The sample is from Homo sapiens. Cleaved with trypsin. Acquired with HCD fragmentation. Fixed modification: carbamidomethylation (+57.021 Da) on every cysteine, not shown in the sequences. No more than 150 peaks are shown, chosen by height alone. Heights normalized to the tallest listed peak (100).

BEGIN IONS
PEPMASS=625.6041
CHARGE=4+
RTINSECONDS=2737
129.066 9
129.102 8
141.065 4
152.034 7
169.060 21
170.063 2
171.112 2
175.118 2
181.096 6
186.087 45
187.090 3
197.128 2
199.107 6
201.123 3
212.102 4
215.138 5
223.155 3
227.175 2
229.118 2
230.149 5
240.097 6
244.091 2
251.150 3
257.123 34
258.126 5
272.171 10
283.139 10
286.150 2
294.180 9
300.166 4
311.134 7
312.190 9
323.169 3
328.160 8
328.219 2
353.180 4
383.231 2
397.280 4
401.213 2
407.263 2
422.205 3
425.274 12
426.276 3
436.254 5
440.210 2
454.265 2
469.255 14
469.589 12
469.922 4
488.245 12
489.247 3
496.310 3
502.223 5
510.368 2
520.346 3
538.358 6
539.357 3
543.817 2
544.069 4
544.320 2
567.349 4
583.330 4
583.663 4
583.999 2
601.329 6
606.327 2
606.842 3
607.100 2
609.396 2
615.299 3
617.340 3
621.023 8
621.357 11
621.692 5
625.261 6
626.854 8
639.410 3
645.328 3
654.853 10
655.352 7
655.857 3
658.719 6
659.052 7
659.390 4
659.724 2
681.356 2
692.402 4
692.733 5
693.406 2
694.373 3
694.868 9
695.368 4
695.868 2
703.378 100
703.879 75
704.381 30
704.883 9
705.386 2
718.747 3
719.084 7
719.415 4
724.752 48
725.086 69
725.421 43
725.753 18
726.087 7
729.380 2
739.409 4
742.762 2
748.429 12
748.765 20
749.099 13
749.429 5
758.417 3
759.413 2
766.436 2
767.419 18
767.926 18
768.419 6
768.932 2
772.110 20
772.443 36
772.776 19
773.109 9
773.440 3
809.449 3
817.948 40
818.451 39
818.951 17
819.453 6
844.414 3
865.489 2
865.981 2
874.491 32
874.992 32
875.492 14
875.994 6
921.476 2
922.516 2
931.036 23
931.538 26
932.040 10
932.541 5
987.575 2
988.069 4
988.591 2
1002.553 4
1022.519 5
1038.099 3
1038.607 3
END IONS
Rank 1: GQAAPTILLTKPPGATSRPTTAPPR
Confidence: very strong, 99%
Molecular formula: C110H187N33O33; Error: -3.8 ppm; Intensity explained: 85%; Backbone bonds with an ion: 15 of 24; Taxon: Homo sapiens; Stretches of unproven order: G1-Q2, G14-R18, P19-P23
What each peak is: 129.066 (GA internal); 169.060 (b2-NH3+); 170.063 (b2-NH3+ isotope); 171.112 (PT-CO internal); 175.118 (y1+); 181.096 (PT-H2O internal); 186.087 (b2+); 187.090 (b2+ isotope); 197.128 (TI-H2O internal); 199.107 (PT internal); 215.138 (TI internal); 227.175 (IL internal); 230.149 (TK internal); 240.097 (b3-NH3+); 257.123 (b3+); 258.126 (b3+ isotope); 272.171 (y2+); 294.180 (PTI-H2O internal); 300.166 (a4+); 311.134 (b4-NH3+); 312.190 (PTI internal); 323.169 (PPGA internal); 328.160 (b4+); 328.219 (TIL internal); 425.274 (PTIL internal); 426.276 (PTIL internal isotope); 469.255 (y14+++); 469.589 (y14+++ isotope); 469.922 (y14+++ 2nd isotope); 538.358 (PTILL internal); 539.357 (PTILL internal isotope); 583.330 (y17+++); 583.663 (y17+++ isotope); 583.999 (y17+++ 2nd isotope); 606.327 (y12++); 621.023 (y18+++); 621.357 (y18+++ isotope); 621.692 (y18+++ 2nd isotope); 639.410 (PTILLT internal); 654.853 (y13++); 655.352 (y13++ isotope); 655.857 (y13++ 2nd isotope); 658.719 (y19+++); 659.052 (y19+++ isotope); 659.390 (y19+++ 2nd isotope); 659.724 (y19+++ 3rd isotope); 692.402 (y20+++); 692.733 (y20+++ isotope); 694.373 (y14-H2O++); 694.868 (y14-NH3++); 695.368 (y14-NH3++ isotope); 695.868 (y14-NH3++ 2nd isotope); 703.378 (y14++); 703.879 (y14++ isotope); 704.381 (y14++ 2nd isotope); 704.883 (y14++ 3rd isotope); 724.752 (y21+++); 725.086 (y21+++ isotope); 725.421 (y21+++ 2nd isotope); 725.753 (y21+++ 3rd isotope); 739.409 (y7+); 748.429 (y22+++); 748.765 (y22+++ isotope); 749.099 (y22+++ 2nd isotope); 749.429 (y22+++ 3rd isotope); 758.417 (y15-H2O++); 767.419 (y15++); 767.926 (y15++ isotope); 772.110 (y23+++); 772.443 (y23+++ isotope); 772.776 (y23+++ 2nd isotope); 773.109 (y23+++ 3rd isotope); 817.948 (y16++); 818.451 (y16++ isotope); 818.951 (y16++ 2nd isotope); 819.453 (y16++ 3rd isotope); 865.489 (y17-H2O++); 874.491 (y17++); 874.992 (y17++ isotope); 875.492 (y17++ 2nd isotope); 875.994 (y17++ 3rd isotope); 922.516 (y18-NH3++); 931.036 (y18++); 931.538 (y18++ isotope); 932.040 (y18++ 2nd isotope); 932.541 (y18++ 3rd isotope); 987.575 (y19++); 988.069 (y19++ isotope); 1038.099 (y20++); 1038.607 (y20++ isotope)